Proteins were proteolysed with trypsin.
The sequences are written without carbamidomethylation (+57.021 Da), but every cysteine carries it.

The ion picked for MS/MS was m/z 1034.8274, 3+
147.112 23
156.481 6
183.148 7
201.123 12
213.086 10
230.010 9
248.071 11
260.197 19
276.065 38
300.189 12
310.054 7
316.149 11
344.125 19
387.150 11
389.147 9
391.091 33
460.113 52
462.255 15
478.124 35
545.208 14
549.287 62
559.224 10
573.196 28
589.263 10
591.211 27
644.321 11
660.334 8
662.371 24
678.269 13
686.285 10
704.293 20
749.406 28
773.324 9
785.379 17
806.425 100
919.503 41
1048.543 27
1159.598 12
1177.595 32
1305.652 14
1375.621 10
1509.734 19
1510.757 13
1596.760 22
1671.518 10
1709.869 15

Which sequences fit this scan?
- DCDSILSQMETLLSGFQEEIGSISSDIK (very likely, 90%)

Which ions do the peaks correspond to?
147.11 = y1, 201.12 = internal SI, 248.07 = a2, 260.20 = y2, 276.07 = b2, 316.15 = internal DSI, 387.15 = internal QEE, 389.15 = internal QME, 391.09 = b3, 460.11 = b4-H2O, 462.26 = y4, 478.12 = b4, 549.29 = y5, 573.20 = b5-H2O, 591.21 = b5, 644.32 = y12-H2O^2, 662.37 = y6, 686.29 = b6-H2O, 704.29 = b6, 749.41 = y7, 806.43 = y8, 919.50 = y9, 1048.54 = y10, 1177.60 = y11, 1305.65 = y12, 1509.73 = y14, 1596.76 = y15, 1709.87 = y16

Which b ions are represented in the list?
b2, b3, b4, b5 and b6.

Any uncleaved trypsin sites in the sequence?
Missed sites: 0.

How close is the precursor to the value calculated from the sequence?
The calculated m/z is 1034.8213, so the error is +5.9 ppm.